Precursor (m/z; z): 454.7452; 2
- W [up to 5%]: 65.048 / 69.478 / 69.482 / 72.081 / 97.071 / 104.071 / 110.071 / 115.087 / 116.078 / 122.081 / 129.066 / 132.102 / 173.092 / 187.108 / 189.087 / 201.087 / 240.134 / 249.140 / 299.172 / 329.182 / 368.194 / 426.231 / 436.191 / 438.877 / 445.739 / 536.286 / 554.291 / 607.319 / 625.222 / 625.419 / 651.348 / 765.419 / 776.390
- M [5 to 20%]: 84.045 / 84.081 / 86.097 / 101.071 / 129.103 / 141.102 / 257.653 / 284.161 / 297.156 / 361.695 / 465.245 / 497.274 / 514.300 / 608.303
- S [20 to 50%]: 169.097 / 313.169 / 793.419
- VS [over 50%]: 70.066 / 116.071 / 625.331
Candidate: KEAPAQPAP - near certain, 99%
PTMs: none
Elemental formula: C40H65N11O13
Theoretical neutral mass: 907.4763 Da
Error: -0.5 ppm
Matched intensity: 85%
Bonds covered: 7 of 8
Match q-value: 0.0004
Protein: Splicing factor 3A subunit 2 (SF3A2, Q15428)
Organism: Homo sapiens
Measured neutral mass: 907.476 Da
Identified fragments: 116.071 = y(1), 187.108 = y(2), 284.161 = y(3), 651.348 = y(7), 329.182 = b(3), 426.231 = b(4), 497.274 = b(5), 249.140 = b(5)^2, 625.331 = b(6), 313.169 = b(6)^2, 361.695 = b(7)^2, 793.419 = b(8), 169.097 = y(2)-H2O, 240.134 = b(2)-H2O, 607.319 = b(6)-H2O, 608.303 = b(6)-NH3, 776.390 = b(8)-NH3, 445.739 = prec-H2O^2, 173.092 = int EA-CO, 201.087 = int EA, 297.156 = int PAQ, 368.194 = int APAQ, 465.245 = int PAQPA, 70.066 = P immonium, 84.045 = E-H2O immonium, 84.081 = K-NH3 immonium, 101.071 = Q immonium

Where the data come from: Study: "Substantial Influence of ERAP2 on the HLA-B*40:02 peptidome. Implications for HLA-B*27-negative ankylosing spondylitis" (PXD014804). In terms of species, the sample is from Homo sapiens. Conditions of this sample: strain: HMy2.C1R transfected with HLA-B*40:02; material: B lymphoblastoid cells; extract: HLA class I-bound peptides (W6/32 immunoaffinity, acid elution). Digestion: none; peptides measured without protease treatment. Fragmentation: HCD; instrument: Q Exactive.